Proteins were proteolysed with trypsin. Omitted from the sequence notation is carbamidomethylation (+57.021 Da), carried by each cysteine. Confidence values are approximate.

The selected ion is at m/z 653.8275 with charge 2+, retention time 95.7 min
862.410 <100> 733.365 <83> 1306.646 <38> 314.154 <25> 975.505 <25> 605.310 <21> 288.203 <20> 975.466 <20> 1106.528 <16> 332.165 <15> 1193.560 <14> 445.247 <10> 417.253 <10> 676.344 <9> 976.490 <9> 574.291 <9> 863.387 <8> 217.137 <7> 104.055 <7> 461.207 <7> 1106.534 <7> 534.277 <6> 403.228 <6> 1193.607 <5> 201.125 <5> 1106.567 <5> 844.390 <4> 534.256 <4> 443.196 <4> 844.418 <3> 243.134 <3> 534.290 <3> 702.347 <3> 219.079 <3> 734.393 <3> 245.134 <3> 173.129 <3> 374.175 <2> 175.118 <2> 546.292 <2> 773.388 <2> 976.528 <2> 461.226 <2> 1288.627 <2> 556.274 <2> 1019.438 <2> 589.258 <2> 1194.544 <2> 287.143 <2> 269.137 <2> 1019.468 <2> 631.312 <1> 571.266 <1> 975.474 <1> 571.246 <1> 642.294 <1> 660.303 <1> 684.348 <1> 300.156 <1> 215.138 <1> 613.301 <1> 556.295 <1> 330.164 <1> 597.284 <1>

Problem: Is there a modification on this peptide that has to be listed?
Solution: No.

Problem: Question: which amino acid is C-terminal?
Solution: It is arginine (R).

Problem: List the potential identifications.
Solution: ISMIEGAAMDLR - near certain, 99%

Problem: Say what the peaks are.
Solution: y1 175.118, y2 288.203, y3 403.228, y4 534.277, y5 605.310, y6 676.344, y7 733.365, y8 862.410, y9 975.505, y10 1106.534, y11 1193.560, y11 2+ 597.284, b2 201.125, b3 332.165, b4 445.247, b5 574.291, b6 631.312, b7 702.347, b8 773.388, b10 1019.468, y6-NH3 2+ 330.164, y8-H2O 844.390, b3-H2O 314.154, b5-H2O 556.274, b6-H2O 613.301, b7-H2O 684.348, a2 173.129, a4 417.253, a5 546.292, prec 1306.646, int IE-CO 215.138, int MI-CO 217.137, int SM 219.079, int IE 243.134, int MI 245.134, int IEG 300.156, int MIE 374.175, int SMIE 461.207, imm M 104.055

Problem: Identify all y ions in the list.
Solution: y1, y2, y3, y4, y5, y6, y7, y8, y9, y10 and y11.

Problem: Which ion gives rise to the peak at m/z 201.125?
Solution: Peak m/z 201.125 -> b2: the first 2 residues (IS), charge 1+.

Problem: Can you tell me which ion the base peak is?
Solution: Peak m/z 862.410 -> y8: the last 8 residues (EGAAMDLR), charge 1+.